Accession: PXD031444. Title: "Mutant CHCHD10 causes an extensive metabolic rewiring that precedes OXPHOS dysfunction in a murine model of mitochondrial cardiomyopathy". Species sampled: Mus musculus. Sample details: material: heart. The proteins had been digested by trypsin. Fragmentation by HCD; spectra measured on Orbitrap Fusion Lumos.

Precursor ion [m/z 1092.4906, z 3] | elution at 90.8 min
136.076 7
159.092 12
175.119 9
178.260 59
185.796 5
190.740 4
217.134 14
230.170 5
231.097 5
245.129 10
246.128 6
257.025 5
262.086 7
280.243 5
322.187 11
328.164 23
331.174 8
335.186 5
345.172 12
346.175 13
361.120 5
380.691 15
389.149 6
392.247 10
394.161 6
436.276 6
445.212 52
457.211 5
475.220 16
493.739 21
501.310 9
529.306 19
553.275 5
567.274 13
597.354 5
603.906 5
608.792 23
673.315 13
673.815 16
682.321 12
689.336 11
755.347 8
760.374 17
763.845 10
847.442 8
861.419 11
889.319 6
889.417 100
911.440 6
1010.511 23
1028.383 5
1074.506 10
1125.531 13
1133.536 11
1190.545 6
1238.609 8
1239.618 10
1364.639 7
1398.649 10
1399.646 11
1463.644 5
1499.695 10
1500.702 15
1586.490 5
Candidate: [TMTpro]-SHC[Carbamidomethyl]AEPFTEYWTC[Carbamidomethyl]LDYSNM[Oxidation]QLFR
Conf.: very high, 99%
Modified residues: a TMTpro tag on the N-terminus, carbamidomethylation on C3, carbamidomethylation on C13 and oxidation on M19
Elemental formula: C139[13C]7H208N34[15N]2O44S3
Error: +0.5 ppm
Bond coverage: 13 of 22
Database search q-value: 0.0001
Protein match: NADH dehydrogenase [ubiquinone] 1 alpha subcomplex subunit 8 (Ndufa8, Q9DCJ5)
Taxon: Mus musculus
Order not shown by the fragments: T8-E9, W11-D15, S17-L21
Peak labels:
mz,ion
136.076,Y immonium
159.092,W immonium
175.119,y1
217.134,int(PF-CO)
231.097,int(TE)
245.129,int(PF)
262.086,int(TC[Carbamidomethyl])
322.187,y2
328.164,int(PFT-H2O)
345.172,b3^2
346.175,int(PFT)
361.120,int(C[Carbamidomethyl]AE)
380.691,b4^2
389.149,int(C[Carbamidomethyl]LD)
392.247,b1
394.161,int(TEY)
445.212,b5^2
475.220,int(EPFT)
493.739,b6^2
501.310,a2
529.306,b2
567.274,b7^2
608.792,b8-H2O^2
673.315,b9-H2O^2
673.815,b9-H2O^2 isotope
682.321,b9^2
689.336,b3
760.374,b4
763.845,b10^2
847.442,y7-CH4SO
861.419,a5
889.417,b5
911.440,y7
1010.511,y8-CH4SO
1074.506,y8
1125.531,y9-CH4SO
1133.536,b7
1398.649,y11-CH4SO
1399.646,y11-CH4SO isotope
1499.695,y12-CH4SO
1500.702,y12-CH4SO isotope